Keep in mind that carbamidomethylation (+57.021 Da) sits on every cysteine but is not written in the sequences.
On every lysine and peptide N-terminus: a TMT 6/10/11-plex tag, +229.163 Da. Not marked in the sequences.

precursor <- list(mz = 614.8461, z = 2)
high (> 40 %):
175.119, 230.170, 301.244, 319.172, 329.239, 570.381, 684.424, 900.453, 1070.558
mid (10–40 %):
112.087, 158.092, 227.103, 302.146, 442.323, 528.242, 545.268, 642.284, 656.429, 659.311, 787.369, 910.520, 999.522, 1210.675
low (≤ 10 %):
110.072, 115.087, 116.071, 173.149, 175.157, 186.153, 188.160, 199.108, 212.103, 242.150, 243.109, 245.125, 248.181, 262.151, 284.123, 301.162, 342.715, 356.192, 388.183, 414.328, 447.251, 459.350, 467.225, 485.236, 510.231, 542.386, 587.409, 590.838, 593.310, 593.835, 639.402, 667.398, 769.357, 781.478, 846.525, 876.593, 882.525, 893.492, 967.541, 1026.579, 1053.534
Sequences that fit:
  VIQNPEGSR, probability 0.99
Monoisotopic mass: 1227.6774 Da | Bond coverage: 8 of 8 | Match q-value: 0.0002 | Precursor neutral mass: 1227.678 Da
Annotation:
| m/z | ion |
|---|---|
| 112.087 | imm(R-NH3) |
| 158.092 | y1-NH3 |
| 175.119 | y1 |
| 199.108 | internal PE-CO |
| 212.103 | internal NP |
| 227.103 | internal PE |
| 230.170 | cleaved tag |
| 242.150 | internal IQ |
| 243.109 | internal QN |
| 245.125 | y2-NH3 |
| 262.151 | y2 |
| 284.123 | internal PEG |
| 301.162 | y3-H2O |
| 301.244 | a1 |
| 302.146 | y3-NH3 |
| 319.172 | y3 |
| 329.239 | b1 |
| 356.192 | internal IQN |
| 414.328 | a2 |
| 442.323 | b2 |
| 528.242 | y5-NH3 |
| 542.386 | a3 |
| 545.268 | y5 |
| 570.381 | b3 |
| 642.284 | y6-NH3 |
| 656.429 | a4 |
| 659.311 | y6 |
| 667.398 | b4-NH3 |
| 684.424 | b4 |
| 769.357 | y7-H2O |
| 781.478 | b5 |
| 787.369 | y7 |
| 882.525 | a6 |
| 893.492 | b6-NH3 |
| 900.453 | y8 |
| 910.520 | b6 |
| 967.541 | b7 |

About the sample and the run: organism=Staphylococcus aureus. Cells or lysate treated with ticagrelor doses, heated across a temperature range; soluble protein collected, processed by modified SP3, trypsin-digested, TMT-labelled, analysed by shotgun LC-MS/MS on a Q Exactive Orbitrap. Sample conditions: tmt mix: ticagrelor doses and temperatures (2D thermal proteome profiling). The proteins had been digested by trypsin. Data were collected on Q Exactive.